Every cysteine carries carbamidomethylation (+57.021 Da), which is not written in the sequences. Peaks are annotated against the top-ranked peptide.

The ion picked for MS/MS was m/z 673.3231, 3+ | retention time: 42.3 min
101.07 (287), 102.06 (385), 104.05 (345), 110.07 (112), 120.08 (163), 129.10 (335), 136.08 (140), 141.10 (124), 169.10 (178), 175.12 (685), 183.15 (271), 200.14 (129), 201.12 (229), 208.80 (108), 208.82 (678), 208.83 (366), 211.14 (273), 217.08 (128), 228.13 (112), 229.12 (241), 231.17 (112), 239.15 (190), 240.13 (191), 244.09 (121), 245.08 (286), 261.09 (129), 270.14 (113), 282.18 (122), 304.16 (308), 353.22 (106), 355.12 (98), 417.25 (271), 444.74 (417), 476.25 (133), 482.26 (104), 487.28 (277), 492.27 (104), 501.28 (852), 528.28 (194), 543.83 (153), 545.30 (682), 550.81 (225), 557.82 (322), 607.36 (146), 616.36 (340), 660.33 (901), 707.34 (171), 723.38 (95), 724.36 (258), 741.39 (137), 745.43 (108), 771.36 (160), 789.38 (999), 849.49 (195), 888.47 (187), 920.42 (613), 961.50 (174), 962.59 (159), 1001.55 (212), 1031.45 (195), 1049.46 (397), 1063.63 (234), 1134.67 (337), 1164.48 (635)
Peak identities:
m/z 175.12: y1
m/z 304.16: y2
m/z 417.25: y3
m/z 545.30: y4
m/z 660.33: y5
m/z 789.38: y6
m/z 920.42: y7
m/z 1049.46: y8
m/z 1164.48: y9
m/z 741.39: b6
m/z 528.28: y4-NH3
m/z 771.36: y6-H2O
m/z 1031.45: y8-H2O
m/z 239.15: b2-H2O
m/z 240.13: b2-NH3
m/z 120.08: b2-H2O^2
m/z 353.22: b3-NH3
m/z 482.26: b4-NH3
m/z 723.38: b6-H2O
m/z 724.36: b6-NH3
m/z 476.25: b8-H2O^2
m/z 101.07: a1
m/z 200.14: internal NL-CO
m/z 201.12: internal LD-CO
m/z 217.08: internal DE-CO
m/z 228.13: internal NL
m/z 229.12: internal LD
m/z 244.09: internal DQ
m/z 245.08: internal DE
m/z 261.09: internal EM
m/z 102.06: E immonium
m/z 104.05: M immonium
First choice: QKLEQNLDEMEDQLER (99%)
Modifications: none; Bond coverage: 10 of 15; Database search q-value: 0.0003; Order taken from the database: Q1-N6

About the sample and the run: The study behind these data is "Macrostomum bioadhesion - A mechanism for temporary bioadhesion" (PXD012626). This one is from Macrostomum lignano. The sample: strain: DV1; material: tail tissue; extract: deglycosylated. Protease for the digest: trypsin. Mass spectrometer: Q Exactive. Fragmentation method: HCD.